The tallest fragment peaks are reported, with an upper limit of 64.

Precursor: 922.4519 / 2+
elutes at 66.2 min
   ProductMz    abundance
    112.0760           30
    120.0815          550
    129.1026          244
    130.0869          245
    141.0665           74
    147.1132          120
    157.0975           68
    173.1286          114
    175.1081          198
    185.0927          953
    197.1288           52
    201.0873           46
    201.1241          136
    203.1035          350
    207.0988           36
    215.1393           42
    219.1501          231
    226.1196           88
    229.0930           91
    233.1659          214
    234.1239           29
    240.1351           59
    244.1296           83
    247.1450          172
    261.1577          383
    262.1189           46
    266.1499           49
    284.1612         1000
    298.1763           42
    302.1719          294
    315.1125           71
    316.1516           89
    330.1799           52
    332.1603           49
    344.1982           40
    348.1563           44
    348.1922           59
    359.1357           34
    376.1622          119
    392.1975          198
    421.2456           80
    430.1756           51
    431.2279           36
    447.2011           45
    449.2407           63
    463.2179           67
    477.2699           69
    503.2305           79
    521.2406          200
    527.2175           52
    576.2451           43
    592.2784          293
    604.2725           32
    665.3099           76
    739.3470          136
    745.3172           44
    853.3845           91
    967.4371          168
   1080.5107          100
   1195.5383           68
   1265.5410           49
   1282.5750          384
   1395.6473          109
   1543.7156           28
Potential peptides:
#1 TTVFLSDINNFAEMNK	firm
Modifications: none | Error: +3.8 ppm | Explained intensity: 84% | Source protein: Ketoacid-binding protein (yjgF, A0A0B7GPA7) | Neutral mass: 1842.889 Da
Ions assigned:
120.0815	immonium F
129.1026	y1-H2O
130.0869	y1-NH3
147.1132	y1
173.1286	internal-TV-CO
175.1081	a2
185.0927	b2-H2O
201.0873	internal-AE
201.1241	internal-TV
203.1035	b2
219.1501	internal-VF-CO
229.0930	internal-NN
234.1239	internal-NF-CO
244.1296	y2-NH3
247.1450	internal-VF
261.1577	y2
262.1189	internal-NF
284.1612	b3-H2O
302.1719	b3
316.1516	internal-LSD
330.1799	internal-TVF-H2O
348.1563	internal-FAE
348.1922	internal-TVF
376.1622	internal-NNF
392.1975	y3
421.2456	a4
431.2279	b4-H2O
447.2011	internal-NNFA
449.2407	b4
463.2179	internal-FLSD
503.2305	y4-H2O
521.2406	y4
592.2784	y5
739.3470	y6
853.3845	y7
967.4371	y8
1080.5107	y9
1195.5383	y10
1265.5410	y11-NH3
1282.5750	y11

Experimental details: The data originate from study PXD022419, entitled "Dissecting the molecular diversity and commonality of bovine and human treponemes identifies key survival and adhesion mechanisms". Conditions of this sample: material: cell pellet. Digestion enzyme: trypsin. Acquisition was done on Q Exactive.